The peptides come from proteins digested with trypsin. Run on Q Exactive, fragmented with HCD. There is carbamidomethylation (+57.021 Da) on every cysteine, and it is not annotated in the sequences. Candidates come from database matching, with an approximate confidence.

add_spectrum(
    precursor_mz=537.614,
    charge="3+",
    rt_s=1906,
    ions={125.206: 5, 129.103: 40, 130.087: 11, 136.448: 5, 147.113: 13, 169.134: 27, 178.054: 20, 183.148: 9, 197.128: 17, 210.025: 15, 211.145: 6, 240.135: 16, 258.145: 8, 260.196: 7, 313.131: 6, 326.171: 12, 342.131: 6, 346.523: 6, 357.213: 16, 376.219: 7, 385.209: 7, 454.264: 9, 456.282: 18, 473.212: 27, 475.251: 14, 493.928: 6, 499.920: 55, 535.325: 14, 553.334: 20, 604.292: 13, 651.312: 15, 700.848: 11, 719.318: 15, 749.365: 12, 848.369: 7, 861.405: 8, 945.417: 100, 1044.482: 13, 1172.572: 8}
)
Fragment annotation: 147.113 [y1 +K], 475.251 [y5], 604.292 [y6 +E], 719.318 [y7 +D], 848.369 [y8 +E], 945.417 [y9 +P], 473.212 [y9^2+], 1044.482 [y10 +V], 1172.572 [y11 +K], 651.312 [y12^2+ +E], 700.848 [y13^2+ +V], 749.365 [y14^2+ +P], 499.920 [y14^3+], 211.145 [b2 +IP], 129.103 [y1-18], 130.087 [y1-17], 183.148 [a2], 169.134 [int. PV-28], 197.128 [int. PV], 240.135 [int. EK-18], 258.145 [int. EK], 326.171 [int. PVE], 342.131 [int. PED], 357.213 [int. VEK], 454.264 [int. PVEK], 456.282 [int. VEKV], 553.334 [int. PVEKV]
Sequences that fit:
* IPVEKVPEDEGEAAK [99%]
Molecular formula: C70H115N17O26; Share of listed intensity explained: 83%